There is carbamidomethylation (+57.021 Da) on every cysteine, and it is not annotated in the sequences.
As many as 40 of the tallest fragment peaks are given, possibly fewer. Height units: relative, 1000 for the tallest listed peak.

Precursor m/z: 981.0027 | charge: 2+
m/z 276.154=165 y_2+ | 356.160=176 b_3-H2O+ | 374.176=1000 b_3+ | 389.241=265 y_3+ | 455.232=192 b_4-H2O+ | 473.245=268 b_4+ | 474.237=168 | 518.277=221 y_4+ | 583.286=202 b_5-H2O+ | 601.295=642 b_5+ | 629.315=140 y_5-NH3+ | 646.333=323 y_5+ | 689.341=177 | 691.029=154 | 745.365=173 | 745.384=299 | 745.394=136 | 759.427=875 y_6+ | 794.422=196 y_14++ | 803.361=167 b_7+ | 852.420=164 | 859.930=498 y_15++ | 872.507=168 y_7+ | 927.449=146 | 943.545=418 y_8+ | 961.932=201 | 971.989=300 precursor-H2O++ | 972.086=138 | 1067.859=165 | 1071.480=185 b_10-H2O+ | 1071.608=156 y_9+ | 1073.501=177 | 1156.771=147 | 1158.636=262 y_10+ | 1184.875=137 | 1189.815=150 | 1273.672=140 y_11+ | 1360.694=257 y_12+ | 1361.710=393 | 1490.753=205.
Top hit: EIMVQSDSQAIIQELEK
P(correct): 99%
Modified residues: none
Formula: C83H141N21O31S
Theoretical neutral mass: 1959.9823 Da
Error: +4.4 ppm
Intensity explained: 70%
Backbone bonds with an ion: 14 of 16
Measured neutral mass: 1959.991 Da
Order not fixed by the main ion series: E1-I2, E16-K17

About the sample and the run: Source species: Candidatus Lokiarchaeum ossiferum. Mild formaldehyde crosslinking, detergent lysis, anti-Lokiactin or IgG magnetic-bead IP; on-bead LysC/trypsin digestion, C18 StageTips; nanoLC (Aurora C18, 60 min gradient) on timsTOF HT in DDA-PASEF mode; FragPipe label-free quantification. Proteins were cut into peptides with trypsin. Tandem mass spectra were obtained on timsTOF HT.